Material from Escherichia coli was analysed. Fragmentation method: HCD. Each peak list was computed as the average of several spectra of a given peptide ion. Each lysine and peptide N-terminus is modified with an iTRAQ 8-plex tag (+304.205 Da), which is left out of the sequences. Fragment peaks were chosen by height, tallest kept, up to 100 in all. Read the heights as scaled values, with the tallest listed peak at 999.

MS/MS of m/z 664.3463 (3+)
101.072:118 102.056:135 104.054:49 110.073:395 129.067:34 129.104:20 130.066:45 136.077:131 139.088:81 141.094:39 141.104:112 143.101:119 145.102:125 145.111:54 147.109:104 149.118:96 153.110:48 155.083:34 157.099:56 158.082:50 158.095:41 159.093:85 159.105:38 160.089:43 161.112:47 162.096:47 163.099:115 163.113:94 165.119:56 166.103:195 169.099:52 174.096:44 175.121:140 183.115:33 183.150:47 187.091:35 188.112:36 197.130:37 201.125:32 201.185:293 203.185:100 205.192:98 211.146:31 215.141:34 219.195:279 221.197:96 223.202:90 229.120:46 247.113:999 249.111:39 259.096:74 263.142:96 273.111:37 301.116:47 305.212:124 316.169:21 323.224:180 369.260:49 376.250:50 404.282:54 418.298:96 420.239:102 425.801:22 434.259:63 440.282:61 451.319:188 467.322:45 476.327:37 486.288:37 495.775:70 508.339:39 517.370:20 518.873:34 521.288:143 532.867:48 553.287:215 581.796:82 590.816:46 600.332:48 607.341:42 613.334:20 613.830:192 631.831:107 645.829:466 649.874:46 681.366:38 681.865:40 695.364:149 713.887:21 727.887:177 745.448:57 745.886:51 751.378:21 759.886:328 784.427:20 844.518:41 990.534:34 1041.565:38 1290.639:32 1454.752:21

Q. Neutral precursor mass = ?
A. 1990.017 Da, from (m/z − 1.00728) × 3.

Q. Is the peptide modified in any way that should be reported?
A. Yes. Modification list: oxidation on M4 and deamidation on N7.

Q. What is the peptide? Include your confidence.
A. DRPM(ox)AVN(deam)GQVEILPM
Reliability: 99%

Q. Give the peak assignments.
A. 247.113 [y2], 645.829 [b9^2+], 759.886 [b11^2+], 553.287 [b7^2+], 695.364 [b10^2+], 102.056 [imm. E], 305.212 [tag ion], 101.072 [imm. Q], 420.239 [b1], 581.796 [b8^2+], 495.775 [b6^2+], 104.054 [imm. M], 301.116 [N(deam)GQ internal], 1041.565 [b7-CH4SO], 990.534 [b6], 1290.639 [b9], 751.378 [b11-NH3^2+], 1454.752 [b11-CH4SO]

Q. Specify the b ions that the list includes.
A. b1, b6, b7, b8, b9, b10 and b11.

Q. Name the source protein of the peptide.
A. Dihydrolipoyllysine-residue succinyltransferase component of 2-oxoglutarate dehydrogenase complex (sucB, P0AFG6), residues 353 to 367.

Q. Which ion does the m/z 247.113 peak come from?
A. The peak at m/z 247.113 is the ion y2, which here means the last 2 residues (PM), charge 1+.